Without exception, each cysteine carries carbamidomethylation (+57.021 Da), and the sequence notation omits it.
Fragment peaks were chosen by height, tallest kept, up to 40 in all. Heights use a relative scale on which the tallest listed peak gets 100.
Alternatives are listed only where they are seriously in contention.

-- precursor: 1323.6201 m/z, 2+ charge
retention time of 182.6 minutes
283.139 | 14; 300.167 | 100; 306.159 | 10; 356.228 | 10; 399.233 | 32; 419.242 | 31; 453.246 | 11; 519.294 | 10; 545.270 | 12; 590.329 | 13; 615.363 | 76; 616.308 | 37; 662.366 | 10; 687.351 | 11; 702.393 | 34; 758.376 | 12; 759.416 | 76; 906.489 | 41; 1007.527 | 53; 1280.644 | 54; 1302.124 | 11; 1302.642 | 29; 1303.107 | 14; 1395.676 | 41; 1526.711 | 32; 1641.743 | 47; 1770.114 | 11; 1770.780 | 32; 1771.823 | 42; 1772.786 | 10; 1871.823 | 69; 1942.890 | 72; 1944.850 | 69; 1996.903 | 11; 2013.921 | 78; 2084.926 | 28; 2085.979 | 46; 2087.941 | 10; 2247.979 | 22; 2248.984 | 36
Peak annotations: 306.16 y2 +MR, 419.24 y3 +L, 615.36 y5 +PV, 702.39 y6 +S, 759.42 y7 +G, 906.49 y8 +F, 1007.53 y9 +T, 1280.64 y11 +CL, 1395.68 y12 +D, 1526.71 y13 +M, 1641.74 y14 +D, 1770.78 y15 +E, 1871.82 y16 +T, 1942.89 y17 +A, 2013.92 y18 +A, 2084.93 y19 +A, 2247.98 y20 +Y, 300.17 b3 +[+43.0058]-AGK, 399.23 b4 +V, 1944.85 b18, 1996.90 y18-NH3, 283.14 b3-NH3, 545.27 b5-NH3, 616.31 b6-NH3, 687.35 b7-NH3, 758.38 b8-NH3, 2248.98 y20 iso1
Potential peptides:
1) [+43.0058]-AGKVYAAATEDMDCLTFGSPVLMR: very strong
Formula: C113H180N30O37S3; Calculated monoisotopic mass: 2645.2288 Da; Backbone bonds with an ion: 18 of 23; From protein: Flap endonuclease 1 (FEN1, P39748); Organism: Homo sapiens

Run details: Species: Homo sapiens. Sample details: strain: LoVo. The protease here was trypsin. The experiment used HCD for fragmentation.